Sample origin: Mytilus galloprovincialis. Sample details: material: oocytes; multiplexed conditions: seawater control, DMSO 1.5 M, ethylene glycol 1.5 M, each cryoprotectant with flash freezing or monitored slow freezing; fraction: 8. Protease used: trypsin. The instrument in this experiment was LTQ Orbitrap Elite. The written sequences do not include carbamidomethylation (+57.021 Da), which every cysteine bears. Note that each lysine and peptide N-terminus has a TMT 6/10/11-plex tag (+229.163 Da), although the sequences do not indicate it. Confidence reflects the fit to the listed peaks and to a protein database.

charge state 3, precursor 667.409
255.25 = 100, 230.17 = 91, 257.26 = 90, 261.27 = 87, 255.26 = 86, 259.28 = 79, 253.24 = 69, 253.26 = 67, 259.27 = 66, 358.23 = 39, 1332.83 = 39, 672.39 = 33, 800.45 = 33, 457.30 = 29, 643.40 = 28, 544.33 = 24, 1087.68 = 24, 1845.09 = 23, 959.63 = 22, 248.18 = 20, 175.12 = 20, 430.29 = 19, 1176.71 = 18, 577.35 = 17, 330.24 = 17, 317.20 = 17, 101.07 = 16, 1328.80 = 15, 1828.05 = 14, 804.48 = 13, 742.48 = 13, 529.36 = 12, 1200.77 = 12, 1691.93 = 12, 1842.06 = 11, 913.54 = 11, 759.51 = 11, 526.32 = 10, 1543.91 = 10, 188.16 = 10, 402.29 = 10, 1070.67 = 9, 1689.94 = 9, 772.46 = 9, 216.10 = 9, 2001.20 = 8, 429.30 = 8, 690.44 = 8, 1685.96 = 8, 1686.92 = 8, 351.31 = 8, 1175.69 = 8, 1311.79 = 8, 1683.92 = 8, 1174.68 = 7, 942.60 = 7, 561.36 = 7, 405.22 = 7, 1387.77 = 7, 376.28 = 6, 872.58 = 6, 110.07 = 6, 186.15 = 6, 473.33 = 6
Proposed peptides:
* QVSQQLQSLVKQR - 0.99
PTMs: only the fixed ones
Elemental formula: C81[13C]8H156N24[15N]2O25
Monoisotopic mass: 1999.1944 Da
Explained intensity: 30%
Protein match: Vitellogenin (MGAL_10B083961, A0A8B6F3S5)
Organism: Mytilus galloprovincialis
Neutral mass: 1999.205 Da
Order not shown by the fragments: S8-L9, V10-Q12
Assigned peaks:
- 101.07: immonium Q
- 175.12: y1+
- 230.17: whole tag
- 330.24: a1+
- 358.23: b1+
- 429.30: a2+
- 457.30: b2+
- 526.32: b3-H2O+
- 544.33: b3+
- 672.39: b4+
- 742.48: y4-NH3+
- 759.51: y4+
- 772.46: y11++
- 800.45: b5+
- 913.54: b6+
- 942.60: y6-NH3+
- 959.63: y6+
- 1070.67: y7-NH3+
- 1087.68: y7+
- 1200.77: y8+
- 1311.79: y9-NH3+
- 1543.91: y11+